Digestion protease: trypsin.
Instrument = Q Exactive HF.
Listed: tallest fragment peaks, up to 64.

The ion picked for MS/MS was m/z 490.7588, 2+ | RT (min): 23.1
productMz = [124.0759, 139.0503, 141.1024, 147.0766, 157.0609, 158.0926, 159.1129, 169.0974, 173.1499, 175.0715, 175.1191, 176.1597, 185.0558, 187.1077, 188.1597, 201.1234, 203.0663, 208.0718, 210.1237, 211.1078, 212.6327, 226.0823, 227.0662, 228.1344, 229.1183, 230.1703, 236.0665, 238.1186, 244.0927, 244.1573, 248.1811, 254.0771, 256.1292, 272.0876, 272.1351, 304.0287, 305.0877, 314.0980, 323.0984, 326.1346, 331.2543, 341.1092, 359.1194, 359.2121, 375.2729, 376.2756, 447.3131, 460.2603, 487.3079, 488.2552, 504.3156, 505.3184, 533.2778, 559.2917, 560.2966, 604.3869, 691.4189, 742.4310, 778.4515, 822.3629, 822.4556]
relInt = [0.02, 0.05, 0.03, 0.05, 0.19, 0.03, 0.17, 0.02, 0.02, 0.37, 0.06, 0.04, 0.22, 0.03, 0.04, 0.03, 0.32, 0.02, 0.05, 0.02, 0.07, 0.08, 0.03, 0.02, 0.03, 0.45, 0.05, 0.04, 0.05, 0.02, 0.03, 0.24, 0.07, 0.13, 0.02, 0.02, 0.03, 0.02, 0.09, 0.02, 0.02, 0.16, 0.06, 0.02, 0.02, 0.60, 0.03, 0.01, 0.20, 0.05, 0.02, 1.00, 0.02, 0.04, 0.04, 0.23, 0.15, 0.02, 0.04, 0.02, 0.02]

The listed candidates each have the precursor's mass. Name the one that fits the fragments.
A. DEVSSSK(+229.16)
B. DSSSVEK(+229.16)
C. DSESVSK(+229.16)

Candidate B, DSSSVEK(+229.16).

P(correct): 99%
Interpreted peaks: 376.2756 [y1], 505.3184 [y2], 604.3869 [y3], 691.4189 [y4], 778.4515 [y5], 203.0663 [b2], 487.3079 [y2-H2O], 185.0558 [b2-H2O], 272.0876 [b3-H2O], 359.1194 [b4-H2O], 175.0715 [a2], 159.1129 [internal SV-CO], 169.0974 [internal SV-H2O], 187.1077 [internal SV], 201.1234 [internal VE-CO], 211.1078 [internal VE-H2O], 229.1183 [internal VE], 230.1703 [whole tag]